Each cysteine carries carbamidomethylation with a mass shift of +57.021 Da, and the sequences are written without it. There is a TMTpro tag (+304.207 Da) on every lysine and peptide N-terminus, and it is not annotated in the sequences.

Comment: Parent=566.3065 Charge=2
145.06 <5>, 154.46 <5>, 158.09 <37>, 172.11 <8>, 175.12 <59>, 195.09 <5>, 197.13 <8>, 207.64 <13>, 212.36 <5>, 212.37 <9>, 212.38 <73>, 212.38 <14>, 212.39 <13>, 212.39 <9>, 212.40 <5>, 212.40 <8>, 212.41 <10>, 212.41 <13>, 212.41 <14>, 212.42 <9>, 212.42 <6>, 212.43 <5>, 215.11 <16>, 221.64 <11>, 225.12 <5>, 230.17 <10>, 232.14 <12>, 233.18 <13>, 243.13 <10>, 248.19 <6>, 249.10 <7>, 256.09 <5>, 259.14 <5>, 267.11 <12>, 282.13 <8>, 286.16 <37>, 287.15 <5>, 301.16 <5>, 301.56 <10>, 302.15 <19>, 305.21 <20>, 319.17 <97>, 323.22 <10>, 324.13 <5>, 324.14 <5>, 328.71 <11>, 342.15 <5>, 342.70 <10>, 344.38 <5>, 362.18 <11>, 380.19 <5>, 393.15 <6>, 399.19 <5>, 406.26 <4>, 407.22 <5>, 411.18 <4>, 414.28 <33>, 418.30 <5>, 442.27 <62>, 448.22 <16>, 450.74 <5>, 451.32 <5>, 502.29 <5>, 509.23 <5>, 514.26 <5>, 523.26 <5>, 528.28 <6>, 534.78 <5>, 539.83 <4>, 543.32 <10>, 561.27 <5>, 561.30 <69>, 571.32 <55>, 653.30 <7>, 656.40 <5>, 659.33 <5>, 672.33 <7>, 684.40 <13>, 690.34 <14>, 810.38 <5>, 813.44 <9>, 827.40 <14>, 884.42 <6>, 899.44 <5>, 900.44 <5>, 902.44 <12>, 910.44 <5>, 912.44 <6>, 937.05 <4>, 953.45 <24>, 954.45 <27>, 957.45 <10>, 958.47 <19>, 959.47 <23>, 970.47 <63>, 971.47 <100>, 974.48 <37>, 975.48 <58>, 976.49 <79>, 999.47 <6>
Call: HEIESGR
Probability: 0.99
Mods: only the fixed ones; Molecular formula: C41[13C]7H79N13[15N]2O16; Bonds covered: 6 of 6; Protein match: GTP-binding protein 1 (Gtpbp1, D2XV59); Protein positions: 201-207; Observed mass: 1130.598 Da; Order taken from the database: none
Assignments: 175.12 y(1) +R, 232.14 y(2) +G, 319.17 y(3) +S, 448.22 y(4) +E, 561.30 y(5) +I, 690.34 y(6) +E, 442.27 b(1) +H, 571.32 b(2) +E, 684.40 b(3) +I, 813.44 b(4) +E, 407.22 b(4)^2, 450.74 b(5)^2 +S, 158.09 y(1)-NH3, 215.11 y(2)-NH3, 301.16 y(3)-H2O, 302.15 y(3)-NH3, 672.33 y(6)-H2O, 414.28 a(1), 543.32 a(2), 656.40 a(3), 305.21 tag ion

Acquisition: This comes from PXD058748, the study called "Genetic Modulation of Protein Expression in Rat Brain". The specimen is from Rattus norvegicus. Experimental condition: material: whole brain. The peptides result from digestion with trypsin. How were the spectra acquired? On Orbitrap Fusion, using HCD.